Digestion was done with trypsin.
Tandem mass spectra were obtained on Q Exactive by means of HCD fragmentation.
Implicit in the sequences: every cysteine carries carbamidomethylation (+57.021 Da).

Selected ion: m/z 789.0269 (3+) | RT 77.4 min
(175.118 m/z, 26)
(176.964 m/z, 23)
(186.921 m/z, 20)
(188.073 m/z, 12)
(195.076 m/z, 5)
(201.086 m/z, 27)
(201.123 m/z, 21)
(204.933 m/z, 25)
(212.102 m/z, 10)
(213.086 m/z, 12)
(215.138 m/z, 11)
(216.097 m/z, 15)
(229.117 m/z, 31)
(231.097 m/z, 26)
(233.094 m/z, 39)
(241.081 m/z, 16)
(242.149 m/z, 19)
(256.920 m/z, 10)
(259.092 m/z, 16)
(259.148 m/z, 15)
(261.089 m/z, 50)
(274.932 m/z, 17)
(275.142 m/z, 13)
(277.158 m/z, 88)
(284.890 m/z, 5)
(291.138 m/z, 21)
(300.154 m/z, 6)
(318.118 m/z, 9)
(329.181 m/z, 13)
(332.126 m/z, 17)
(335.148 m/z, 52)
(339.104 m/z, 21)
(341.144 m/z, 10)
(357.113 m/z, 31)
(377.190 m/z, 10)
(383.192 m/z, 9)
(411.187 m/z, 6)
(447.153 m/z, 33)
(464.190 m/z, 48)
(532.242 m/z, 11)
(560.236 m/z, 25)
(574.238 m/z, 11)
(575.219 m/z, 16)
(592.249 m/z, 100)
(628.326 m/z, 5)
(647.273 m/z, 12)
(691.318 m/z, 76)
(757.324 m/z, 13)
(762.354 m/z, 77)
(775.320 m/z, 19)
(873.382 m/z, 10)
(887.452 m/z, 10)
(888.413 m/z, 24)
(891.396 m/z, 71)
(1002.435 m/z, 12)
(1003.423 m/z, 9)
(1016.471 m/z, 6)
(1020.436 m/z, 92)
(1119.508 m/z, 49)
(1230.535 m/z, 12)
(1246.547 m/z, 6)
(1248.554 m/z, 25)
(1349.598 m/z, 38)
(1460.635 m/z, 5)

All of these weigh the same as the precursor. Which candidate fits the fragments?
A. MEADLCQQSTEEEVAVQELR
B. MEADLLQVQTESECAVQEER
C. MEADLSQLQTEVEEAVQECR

C, namely MEADLSQLQTEVEEAVQECR. The number of matched b and y ions is 5 for A, 7 for B and 20 for C.

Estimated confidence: almost certain, 99%
Fragment annotation: 175.118 [y1]; 201.086 [EA internal]; 201.123 [LS internal]; 213.086 [TE-H2O internal]; 216.097 [SQ internal]; 229.117 [DL internal]; 231.097 [TE internal]; 233.094 [a2]; 241.081 [EE-H2O internal]; 242.149 [QL internal]; 259.092 [EE internal]; 261.089 [b2]; 300.154 [ADL internal]; 318.118 [y2-NH3]; 329.181 [LSQ internal]; 332.126 [b3]; 335.148 [y2]; 447.153 [b4]; 464.190 [y3]; 532.242 [a5]; 560.236 [b5]; 574.238 [y4-H2O]; 575.219 [y4-NH3]; 592.249 [y4]; 647.273 [b6]; 691.318 [y5]; 762.354 [y6]; 775.320 [b7]; 873.382 [y7-H2O]; 888.413 [b8]; 891.396 [y7]; 1002.435 [y8-H2O]; 1016.471 [b9]; 1020.436 [y8]; 1119.508 [y9]; 1230.535 [y10-H2O]; 1246.547 [b11]; 1248.554 [y10]; 1349.598 [y11]; 1460.635 [y12-NH3]